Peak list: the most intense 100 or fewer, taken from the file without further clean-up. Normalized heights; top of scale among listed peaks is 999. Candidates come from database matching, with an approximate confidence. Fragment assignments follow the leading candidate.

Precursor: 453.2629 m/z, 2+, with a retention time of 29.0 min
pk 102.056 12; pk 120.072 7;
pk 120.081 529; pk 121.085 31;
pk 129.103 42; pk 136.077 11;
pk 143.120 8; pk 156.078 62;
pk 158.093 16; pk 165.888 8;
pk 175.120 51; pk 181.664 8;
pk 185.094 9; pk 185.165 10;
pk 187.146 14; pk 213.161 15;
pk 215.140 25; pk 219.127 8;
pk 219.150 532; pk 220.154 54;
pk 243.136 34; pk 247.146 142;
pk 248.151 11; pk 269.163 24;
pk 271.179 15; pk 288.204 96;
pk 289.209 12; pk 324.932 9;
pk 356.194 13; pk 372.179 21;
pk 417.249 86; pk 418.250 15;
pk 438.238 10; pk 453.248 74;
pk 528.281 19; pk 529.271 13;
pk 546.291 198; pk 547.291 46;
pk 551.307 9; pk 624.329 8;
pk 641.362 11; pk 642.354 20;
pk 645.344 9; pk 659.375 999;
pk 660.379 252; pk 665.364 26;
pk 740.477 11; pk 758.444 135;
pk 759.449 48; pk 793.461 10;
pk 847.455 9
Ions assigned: {"175.120": "y1 +R", "288.204": "y2 +L", "417.249": "y3 +E", "546.291": "y4 +E", "659.375": "y5 +L", "758.444": "y6 +V", "247.146": "b2 +FV", "158.093": "y1-NH3", "271.179": "y2-NH3", "528.281": "y4-H2O", "641.362": "y5-H2O", "642.354": "y5-NH3", "219.150": "a2", "185.165": "VL-CO internal", "213.161": "VL internal", "215.140": "LE-CO internal", "243.136": "LE internal", "372.179": "LEE internal", "102.056": "E immonium", "120.081": "F immonium", "121.085": "F immonium 13C", "220.154": "a2 13C", "248.151": "b2 13C", "289.209": "y2 13C", "418.250": "y3 13C", "547.291": "y4 13C", "660.379": "y5 13C", "759.449": "y6 13C"}
Likeliest peptide: FVLEELR
Confidence in the match: 0.99
Precursor error: +10.4 ppm
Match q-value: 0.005
Precursor neutral mass: 904.511 Da
Peptide ends: one end was not made by the enzyme
Order not fixed by the main ion series: none

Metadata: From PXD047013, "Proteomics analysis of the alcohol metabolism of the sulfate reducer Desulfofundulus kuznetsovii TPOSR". Material from Desulfofundulus sp. TPOSR was analysed. The digesting enzyme was trypsin. Instrument: Orbitrap Exploris 480, HCD.